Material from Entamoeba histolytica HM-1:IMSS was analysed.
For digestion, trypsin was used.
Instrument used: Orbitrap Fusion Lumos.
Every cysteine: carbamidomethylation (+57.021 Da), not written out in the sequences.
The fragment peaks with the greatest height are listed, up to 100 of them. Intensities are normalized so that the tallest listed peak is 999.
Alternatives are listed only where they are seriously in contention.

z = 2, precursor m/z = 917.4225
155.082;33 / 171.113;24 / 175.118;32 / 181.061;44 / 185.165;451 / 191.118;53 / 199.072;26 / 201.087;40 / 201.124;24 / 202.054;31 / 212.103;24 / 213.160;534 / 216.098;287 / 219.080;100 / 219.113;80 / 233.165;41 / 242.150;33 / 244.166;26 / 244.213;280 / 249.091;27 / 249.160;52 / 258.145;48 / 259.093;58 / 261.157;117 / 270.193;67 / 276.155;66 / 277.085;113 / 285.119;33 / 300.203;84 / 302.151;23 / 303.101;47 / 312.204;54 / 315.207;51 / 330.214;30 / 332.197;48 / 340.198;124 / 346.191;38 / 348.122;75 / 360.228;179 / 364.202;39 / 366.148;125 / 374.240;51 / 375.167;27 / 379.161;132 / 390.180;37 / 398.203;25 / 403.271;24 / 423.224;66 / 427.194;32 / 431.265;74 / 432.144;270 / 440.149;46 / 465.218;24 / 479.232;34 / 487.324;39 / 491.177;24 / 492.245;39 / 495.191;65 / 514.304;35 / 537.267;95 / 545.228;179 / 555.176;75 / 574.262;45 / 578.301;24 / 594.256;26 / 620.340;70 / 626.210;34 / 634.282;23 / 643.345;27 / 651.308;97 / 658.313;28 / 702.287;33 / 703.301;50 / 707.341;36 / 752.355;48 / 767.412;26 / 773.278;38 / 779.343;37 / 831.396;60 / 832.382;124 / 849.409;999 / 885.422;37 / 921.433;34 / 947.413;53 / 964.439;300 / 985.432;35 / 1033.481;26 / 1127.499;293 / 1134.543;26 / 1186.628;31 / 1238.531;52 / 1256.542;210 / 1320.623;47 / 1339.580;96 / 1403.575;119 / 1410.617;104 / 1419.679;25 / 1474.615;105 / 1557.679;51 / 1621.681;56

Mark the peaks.
* 276.155 = y2+ +EK
* 423.224 = y3+ +F
* 537.267 = y4+ +N
* 651.308 = y5+ +N
* 752.355 = y6+ +T
* 849.409 = y7+ +P
* 964.439 = y8+ +D
* 1127.499 = y9+ +Y
* 1256.542 = y10+ +E
* 1403.575 = y11+ +M(ox)
* 702.287 = y11++
* 1474.615 = y12+ +A
* 1621.681 = y13+ +F
* 213.160 = b2+ +VL
* 360.228 = b3+ +F
* 431.265 = b4+ +A
* 578.301 = b5+ +M(ox)
* 707.341 = b6+ +E
* 985.432 = b8+ +YD
* 258.145 = y2-H2O+
* 634.282 = y5-NH3+
* 831.396 = y7-H2O+
* 832.382 = y7-NH3+
* 947.413 = y8-NH3+
* 1238.531 = y10-H2O+
* 1339.580 = y11-CH4SO+
* 1410.617 = y12-CH4SO+
* 1557.679 = y13-CH4SO+
* 514.304 = b5-CH4SO+
* 643.345 = b6-CH4SO+
* 921.433 = b8-CH4SO+
* 185.165 = a2+
* 403.271 = a4+
* 885.422 = p-CH4SO++
* 191.118 = int(FA-CO)
* 216.098 = int(TN)
* 219.080 = int(AM(ox))
* 219.113 = int(FA)
* 249.091 = int(M(ox)E-CO)
* 277.085 = int(M(ox)E)
* 332.197 = int(LFA)
* 348.122 = int(AM(ox)E)
* 366.148 = int(FAM(ox))
* 427.194 = int(PTNN)
* 440.149 = int(M(ox)EY)
* 479.232 = int(LFAM(ox))
* 495.191 = int(FAM(ox)E)
* 555.176 = int(M(ox)EYD)
* 574.262 = int(PTNNF)
* 703.301 = int(PTNNFE)

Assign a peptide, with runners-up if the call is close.
VLFAM(ox)EYDPTNNFEK, probability 99%

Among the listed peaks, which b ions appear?
b2, b3, b4, b5, b6 and b8.

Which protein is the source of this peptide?
Galactose-inhibitable lectin small subunit, putative (EHI_159870, B1N2V4), residues 38 to 52.

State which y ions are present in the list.
y2, y3, y4, y5, y6, y7, y8, y9, y10, y11, y12 and y13.